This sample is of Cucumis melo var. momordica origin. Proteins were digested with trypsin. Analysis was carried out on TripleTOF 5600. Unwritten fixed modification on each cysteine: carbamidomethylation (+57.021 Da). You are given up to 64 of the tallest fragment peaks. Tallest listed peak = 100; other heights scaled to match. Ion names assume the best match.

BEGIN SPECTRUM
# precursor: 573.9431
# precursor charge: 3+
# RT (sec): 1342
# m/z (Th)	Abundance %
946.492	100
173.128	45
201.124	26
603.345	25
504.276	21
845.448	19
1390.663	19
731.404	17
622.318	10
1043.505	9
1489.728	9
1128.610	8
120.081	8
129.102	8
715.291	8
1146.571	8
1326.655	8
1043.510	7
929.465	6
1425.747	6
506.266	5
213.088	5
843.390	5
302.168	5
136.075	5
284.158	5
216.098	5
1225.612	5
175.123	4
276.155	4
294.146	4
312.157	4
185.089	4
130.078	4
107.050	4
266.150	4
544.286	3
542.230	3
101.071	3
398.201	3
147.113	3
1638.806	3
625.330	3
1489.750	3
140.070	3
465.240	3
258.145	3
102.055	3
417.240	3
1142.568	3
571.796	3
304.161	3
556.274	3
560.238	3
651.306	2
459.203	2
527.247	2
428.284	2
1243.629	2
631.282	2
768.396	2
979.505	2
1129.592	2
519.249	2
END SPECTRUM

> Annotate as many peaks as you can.
147.113: y1 +K
276.155: y2 +E
715.291: y5 +YM(ox)E
843.390: y6 +K
1043.510: y8 +SL
1142.568: y9 +V
571.796: y9++
1243.629: y10 +T
622.318: y10++
1390.663: y11 +M(ox)
1489.728: y12 +V
129.102: y1-H2O
258.145: y2-H2O
979.505: y8-CH4SO
1225.612: y10-H2O
1326.655: y11-CH4SO
213.088: b2-H2O
312.157: b3-H2O
560.238: b5-H2O
102.055: a1
302.168: a3
136.075: Y immonium

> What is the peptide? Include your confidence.
ETVM(ox)TVSLKYM(ox)EEK
Confidence: confident, 99%
Runners-up: none in contention

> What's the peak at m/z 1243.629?
mz=1243.629; ion=y10; description=the last 10 residues (TVSLKYMEEK), charge 1+

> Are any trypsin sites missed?
Number missed: 1, directly after K9.

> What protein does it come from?
Agglutinin domain-containing protein (E5676_scaffold266G001170, A0A5A7TF97), residues 329 to 342.